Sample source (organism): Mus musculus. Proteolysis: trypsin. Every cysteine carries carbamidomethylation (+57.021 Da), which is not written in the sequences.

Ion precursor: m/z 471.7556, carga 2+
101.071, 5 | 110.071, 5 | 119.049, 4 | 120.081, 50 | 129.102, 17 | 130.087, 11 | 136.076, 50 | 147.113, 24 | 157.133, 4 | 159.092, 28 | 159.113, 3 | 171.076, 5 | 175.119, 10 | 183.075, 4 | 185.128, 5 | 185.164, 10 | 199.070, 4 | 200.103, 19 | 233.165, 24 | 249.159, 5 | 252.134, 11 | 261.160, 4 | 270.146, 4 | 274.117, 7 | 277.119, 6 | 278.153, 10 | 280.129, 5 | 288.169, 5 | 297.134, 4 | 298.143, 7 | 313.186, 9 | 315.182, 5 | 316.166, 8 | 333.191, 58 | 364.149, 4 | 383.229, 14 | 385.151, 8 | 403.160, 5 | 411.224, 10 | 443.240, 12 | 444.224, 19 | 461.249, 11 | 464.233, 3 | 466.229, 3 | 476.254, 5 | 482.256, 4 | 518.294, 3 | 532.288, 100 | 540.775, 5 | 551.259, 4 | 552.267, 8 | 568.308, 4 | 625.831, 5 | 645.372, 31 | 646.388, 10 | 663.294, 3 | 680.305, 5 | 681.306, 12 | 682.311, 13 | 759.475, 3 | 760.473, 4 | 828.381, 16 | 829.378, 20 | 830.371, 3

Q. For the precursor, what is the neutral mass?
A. Mass (neutral) 941.497 Da, computed as (m/z − 1.00728) × 2.

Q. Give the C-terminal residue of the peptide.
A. Residue: lysine (K).

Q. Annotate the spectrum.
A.
101.071,imm(Q)
129.102,y1-H2O
130.087,y1-NH3
147.113,y1
157.133,int(IA-CO)
159.092,imm(W)
171.076,a2
185.128,int(IA)
199.070,b2
200.103,int(AQ)
270.146,a3
280.129,b3-H2O
298.143,b3
313.186,int(IAQ)
315.182,y2-H2O
316.166,y2-NH3
333.191,y2
383.229,a4
411.224,b4
443.240,y3-H2O
444.224,y3-NH3
461.249,y3
482.256,b5
532.288,y4
645.372,y5

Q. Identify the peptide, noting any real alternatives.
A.
1. [Gln->pyro-Glu]-QSVIAQWK (confidence 99%)

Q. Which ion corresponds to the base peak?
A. m/z 532.288 = y4; the last 4 residues (AQWK), charge 1+.

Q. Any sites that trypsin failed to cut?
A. There are none.